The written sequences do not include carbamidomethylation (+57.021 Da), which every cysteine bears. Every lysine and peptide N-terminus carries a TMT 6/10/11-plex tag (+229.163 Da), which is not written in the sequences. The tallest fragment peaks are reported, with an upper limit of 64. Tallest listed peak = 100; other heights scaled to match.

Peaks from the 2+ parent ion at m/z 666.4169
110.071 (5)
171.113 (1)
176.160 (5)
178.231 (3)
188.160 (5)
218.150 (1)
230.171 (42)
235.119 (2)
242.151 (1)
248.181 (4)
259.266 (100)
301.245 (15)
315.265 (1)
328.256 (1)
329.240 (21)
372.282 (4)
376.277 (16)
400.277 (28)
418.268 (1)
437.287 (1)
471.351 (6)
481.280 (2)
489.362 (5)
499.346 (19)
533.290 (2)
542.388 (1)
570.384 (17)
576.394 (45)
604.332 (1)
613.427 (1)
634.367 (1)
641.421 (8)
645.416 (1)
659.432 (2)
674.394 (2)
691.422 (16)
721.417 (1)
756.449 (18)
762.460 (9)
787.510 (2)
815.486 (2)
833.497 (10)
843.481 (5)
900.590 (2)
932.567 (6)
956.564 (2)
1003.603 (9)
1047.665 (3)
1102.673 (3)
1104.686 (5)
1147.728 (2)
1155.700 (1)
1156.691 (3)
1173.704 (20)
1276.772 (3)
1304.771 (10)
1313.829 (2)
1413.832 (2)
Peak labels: 576.394 (y3) | 230.171 (intact tag) | 400.277 (b2) | 329.240 (b1) | 499.346 (b3) | 756.449 (b5) | 376.277 (y1) | 301.245 (a1) | 833.497 (y5) | 1003.603 (y7) | 932.567 (y6) | 471.351 (a3) | 489.362 (y2) | 843.481 (b6) | 372.282 (a2) | 956.564 (b7) | 815.486 (y5-H2O) | 171.113 (int(AV))
Possible identities:
1. VAVEQSLK | secure, 98%
Theoretical neutral mass: 1330.8226 Da
Matched intensity: 50%
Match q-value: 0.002
Protein: Polyketide synthase PksL (pksL, Q05470)
Taxon: Bacillus subtilis
Neutral mass: 1330.819 Da

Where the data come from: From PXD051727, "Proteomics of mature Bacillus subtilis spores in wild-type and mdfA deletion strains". The material is from Bacillus subtilis PY79. Experimental condition: strain: PY79; material: mature spores; extract: high pH reversed-phase peptide fraction; fraction: 4. Proteolytic enzyme: trypsin. The mass spectrometer used for acquisition was Orbitrap Fusion.